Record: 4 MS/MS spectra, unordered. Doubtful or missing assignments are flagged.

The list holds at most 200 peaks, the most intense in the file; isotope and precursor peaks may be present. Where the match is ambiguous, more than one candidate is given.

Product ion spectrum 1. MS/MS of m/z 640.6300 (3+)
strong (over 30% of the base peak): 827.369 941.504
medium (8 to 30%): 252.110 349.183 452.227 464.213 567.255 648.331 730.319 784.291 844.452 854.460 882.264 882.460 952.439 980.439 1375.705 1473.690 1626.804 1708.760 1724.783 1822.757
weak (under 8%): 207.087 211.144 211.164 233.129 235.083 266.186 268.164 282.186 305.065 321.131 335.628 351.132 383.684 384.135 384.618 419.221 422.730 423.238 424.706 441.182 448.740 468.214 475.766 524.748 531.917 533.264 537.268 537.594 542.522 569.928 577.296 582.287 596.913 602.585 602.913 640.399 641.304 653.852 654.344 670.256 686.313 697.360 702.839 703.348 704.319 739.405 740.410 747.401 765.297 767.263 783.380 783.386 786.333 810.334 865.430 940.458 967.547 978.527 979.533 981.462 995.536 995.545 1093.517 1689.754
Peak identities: 441.182: b(7)++, 452.227: y(3), 567.255: y(4), 577.296: y(9)++, 730.319: y(5), 783.386: b(7)-H3PO4, 810.334: y(6)-NH3, 827.369: y(6), 882.460: b(8)-H3PO4, 940.458: y(7), 952.439: a(8), 980.439: b(8), 995.536: b(9)-H3PO4, 1093.517: b(9)
Hits:
- S[Phospho]KNRNSNVIPYDYNR - 0.80
- SKNRNS[Phospho]NVIPYDYNR - 0.20
The site of the modification is ambiguous.
Precursor neutral mass: 1918.868 Da

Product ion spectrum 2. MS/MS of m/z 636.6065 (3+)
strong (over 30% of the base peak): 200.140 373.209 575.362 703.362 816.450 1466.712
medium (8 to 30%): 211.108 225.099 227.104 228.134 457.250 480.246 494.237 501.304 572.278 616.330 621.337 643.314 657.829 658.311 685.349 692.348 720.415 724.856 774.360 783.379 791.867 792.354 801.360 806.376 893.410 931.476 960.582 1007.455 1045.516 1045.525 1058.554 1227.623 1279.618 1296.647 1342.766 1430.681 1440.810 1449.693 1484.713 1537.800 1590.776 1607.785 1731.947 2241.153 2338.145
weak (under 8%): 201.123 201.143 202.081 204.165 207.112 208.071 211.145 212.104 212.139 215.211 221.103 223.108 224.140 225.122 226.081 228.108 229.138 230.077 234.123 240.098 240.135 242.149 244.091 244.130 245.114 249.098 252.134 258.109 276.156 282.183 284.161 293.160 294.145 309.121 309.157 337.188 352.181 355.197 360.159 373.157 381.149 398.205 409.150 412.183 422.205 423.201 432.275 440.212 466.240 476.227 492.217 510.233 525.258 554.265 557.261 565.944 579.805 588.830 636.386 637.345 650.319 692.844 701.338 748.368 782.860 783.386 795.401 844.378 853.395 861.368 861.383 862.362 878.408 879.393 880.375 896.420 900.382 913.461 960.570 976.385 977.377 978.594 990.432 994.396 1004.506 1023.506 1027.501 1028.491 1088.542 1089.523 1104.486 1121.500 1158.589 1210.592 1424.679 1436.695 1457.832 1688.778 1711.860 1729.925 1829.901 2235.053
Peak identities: 200.140: a(2), 201.123: internal-SL, 201.143: a(2) isotope, 202.081: internal-ND-CO, 211.108: b(2)-NH3, 227.104: internal-PE, 228.108: internal-PE isotope, 228.134: b(2), 229.138: b(2) isotope, 230.077: internal-ND, 242.149: y(4)-H2O++, 244.130: internal-DK, 276.156: y(2), 352.181: y(6)++, 355.197: y(3)-H2O, 373.209: y(3), 381.149: a(3), 398.205: b(4)-H3PO4, 409.150: b(3), 466.240: y(8)++, 501.304: y(4), 579.805: y(10)++, 616.330: y(5), 657.829: y(12)-H3PO4++, 685.349: y(6)-H2O, 703.362: y(6), 816.450: y(7), 913.461: y(8)-H2O, 931.476: y(8), 994.396: b(9)-H3PO4, 1027.501: y(9)-H2O, 1028.491: y(9)-NH3, 1045.516: y(9), 1227.623: y(11)-H2O
Hits:
- NLT[Phospho]SS[Phospho]SLNDISDKPEK - 0.45
- NLT[Phospho]SSS[Phospho]LNDISDKPEK - 0.40
- NLTS[Phospho]S[Phospho]SLNDISDKPEK - 0.05
The site of the modification is ambiguous.
Precursor neutral mass: 1906.798 Da

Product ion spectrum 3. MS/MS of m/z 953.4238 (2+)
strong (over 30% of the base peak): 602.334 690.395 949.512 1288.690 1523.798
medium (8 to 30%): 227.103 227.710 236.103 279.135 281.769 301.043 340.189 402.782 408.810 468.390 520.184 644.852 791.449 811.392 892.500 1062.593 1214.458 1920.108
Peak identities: 227.103: internal-PE, 340.189: internal-PEL, 520.184: b(5)-H3PO4, 644.852: y(12)++, 690.395: y(6), 791.449: y(7), 811.392: y(15)-H3PO4++, 892.500: y(8), 949.512: y(9), 1062.593: y(10), 1288.690: y(12)
Hits:
- VSS[Phospho]PS[Phospho]PELGTTPASIFR - 0.80
- VS[Phospho]SPS[Phospho]PELGTTPASIFR - 0.05
- VS[Phospho]S[Phospho]PSPELGTTPASIFR - 0.05
The site of the modification is ambiguous.
Precursor neutral mass: 1904.833 Da

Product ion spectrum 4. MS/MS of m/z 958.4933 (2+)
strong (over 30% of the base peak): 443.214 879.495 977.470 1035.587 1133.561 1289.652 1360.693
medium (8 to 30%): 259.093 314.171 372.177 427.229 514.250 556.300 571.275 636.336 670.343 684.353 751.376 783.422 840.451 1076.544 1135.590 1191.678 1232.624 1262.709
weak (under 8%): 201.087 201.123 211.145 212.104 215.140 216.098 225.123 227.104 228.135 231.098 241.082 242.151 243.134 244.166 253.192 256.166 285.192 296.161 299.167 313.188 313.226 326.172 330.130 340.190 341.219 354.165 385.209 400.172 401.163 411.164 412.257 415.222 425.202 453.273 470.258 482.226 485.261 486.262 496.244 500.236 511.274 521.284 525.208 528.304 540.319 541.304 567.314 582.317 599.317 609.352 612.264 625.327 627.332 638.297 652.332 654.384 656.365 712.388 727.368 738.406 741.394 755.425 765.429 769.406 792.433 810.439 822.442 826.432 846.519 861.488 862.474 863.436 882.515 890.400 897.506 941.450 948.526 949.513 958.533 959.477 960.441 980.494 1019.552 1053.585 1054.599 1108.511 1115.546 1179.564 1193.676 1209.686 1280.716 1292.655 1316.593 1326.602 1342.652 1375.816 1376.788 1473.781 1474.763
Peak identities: 215.140: internal-IE-CO, 225.123: internal-IE-H2O, 227.104: internal-PE, 228.135: internal-IN, 231.098: internal-EE-CO, 241.082: internal-EE-H2O, 242.151: internal-IAG, 243.134: internal-IE, 244.166: y(2), 256.166: internal-VGV, 259.093: internal-EE, 296.161: b(3)-H2O, 313.188: y(3)-H3PO4, 314.171: b(3), 326.172: internal-VPE, 340.190: internal-PEL, 341.219: internal-LIN, 354.165: internal-IEE-H2O, 372.177: internal-IEE, 411.164: y(3), 415.222: a(4), 425.202: b(4)-H2O, 427.229: y(4)-H3PO4, 443.214: b(4), 453.273: internal-PELI, 470.258: internal-ELIN, 485.261: internal-IEEI, 525.208: y(4), 528.304: a(5), 540.319: y(5)-H3PO4, 556.300: b(5), 567.314: internal-PELIN, 627.332: b(6), 636.336: y(12)-H2O++, 638.297: y(5), 656.365: a(7), 684.353: b(7), 751.376: y(6), 755.425: a(8), 765.429: b(8)-H2O, 783.422: b(8), 822.442: b(9)-H2O, 840.451: b(9), 879.495: y(8)-H3PO4, 960.441: y(8)-NH3, 977.470: y(8), 1035.587: y(10)-H3PO4, 1076.544: y(9), 1115.546: y(10)-H2O, 1133.561: y(10), 1191.678: y(12)-H3PO4, 1232.624: y(11), 1262.709: y(13)-H3PO4, 1289.652: y(12), 1360.693: y(13), 1375.816: y(14)-H3PO4, 1473.781: y(14), 1474.763: y(14) isotope
Hits:
- AIEEIAGVGVPELINS[Phospho]PK - 0.99
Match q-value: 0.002; Precursor neutral mass: 1914.972 Da

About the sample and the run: This one is from Homo sapiens. The study asks why CD22BBz CAR T-cells respond poorly to antigen-low leukemia, using SILAC phosphoproteomics. CD22BBz CAR Jurkat cells were co-incubated for 15 minutes with NALM6 cells expressing wild-type or low CD22. Heavy and light CAR-Jurkat cells were mixed per replicate, with label-flip in two of four replicates. The digestion used trypsin. The instrument in this experiment was Q Exactive HF-X. Fragment m/z values are singly charged equivalents where a charge could be assigned, and as recorded otherwise.